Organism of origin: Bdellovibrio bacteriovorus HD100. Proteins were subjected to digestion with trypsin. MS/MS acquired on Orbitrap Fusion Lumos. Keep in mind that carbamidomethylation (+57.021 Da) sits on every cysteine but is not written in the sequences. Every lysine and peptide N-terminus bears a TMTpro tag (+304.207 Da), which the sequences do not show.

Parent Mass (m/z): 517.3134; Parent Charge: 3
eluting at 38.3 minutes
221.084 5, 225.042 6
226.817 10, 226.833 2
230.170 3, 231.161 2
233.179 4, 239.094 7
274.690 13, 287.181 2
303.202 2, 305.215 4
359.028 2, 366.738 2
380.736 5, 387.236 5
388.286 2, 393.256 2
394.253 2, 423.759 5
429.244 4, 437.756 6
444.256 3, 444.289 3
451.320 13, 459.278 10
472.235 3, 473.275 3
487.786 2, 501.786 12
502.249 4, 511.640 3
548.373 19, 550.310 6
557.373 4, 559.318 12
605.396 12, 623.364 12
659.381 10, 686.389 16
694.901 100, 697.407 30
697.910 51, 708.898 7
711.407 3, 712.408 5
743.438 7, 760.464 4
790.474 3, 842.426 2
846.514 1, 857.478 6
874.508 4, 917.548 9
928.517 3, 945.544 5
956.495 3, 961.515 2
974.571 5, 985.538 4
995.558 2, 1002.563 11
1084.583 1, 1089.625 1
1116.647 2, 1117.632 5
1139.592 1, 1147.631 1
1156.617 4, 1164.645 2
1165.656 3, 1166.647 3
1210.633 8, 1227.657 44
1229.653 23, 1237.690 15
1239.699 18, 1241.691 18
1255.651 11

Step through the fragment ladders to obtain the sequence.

Neutral precursor mass: 1548.918 Da, from m/z 517.3134 at charge 3+.

The y ions, taken from the C-terminus, build up from water plus a proton (19.018):
y1 451.320: +432.302 = K(+304.21)
y2 548.373: +97.053 = P
y3 605.396: +57.023 = G
y5 790.474: +185.078 = maybe A + N, or G + Q; order not shown
y? 1089.625: +299.151 = maybe L/I + W; order not shown
Beyond the last y ion, up to the whole peptide (MH+): 460.30 = R with the terminal +304.21

b series, reading in from the N-terminus, initial value a proton (1.007):
b? 760.464: +759.457 = residues not identified by this step
b? 874.508: +114.044 = N
b? 945.544: +71.036 = A
b? 1002.563: +57.019 = G
Step from the last b ion to MH+ less water: 529.35 = maybe K(+304.21) + P; order not shown

So far the sequence reads R[gap 299.151]NAGPK, with masses in place of the unread parts.

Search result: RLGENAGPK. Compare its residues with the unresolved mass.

299.151 Da is LGE, whose residues add up to 299.148.
Peptide mass: 1548.923 Da (calculated).

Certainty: 0.99
Peak annotations:
231.161 → b1^2
274.690 → y2^2
303.202 → y3^2
305.215 → tag ion
380.736 → b4^2
429.244 → b5-17^2
437.756 → b5^2
451.320 → y1
473.275 → b6^2
501.786 → b7^2
511.640 → parent-17^3
548.373 → y2
550.310 → b8^2
557.373 → b2-17
605.396 → y3
743.438 → b4-17
760.464 → b4
790.474 → y5
846.514 → a5
857.478 → b5-17
874.508 → b5
917.548 → a6
928.517 → b6-17
945.544 → b6
974.571 → a7
985.538 → b7-17
1002.563 → b7
1089.625 → y8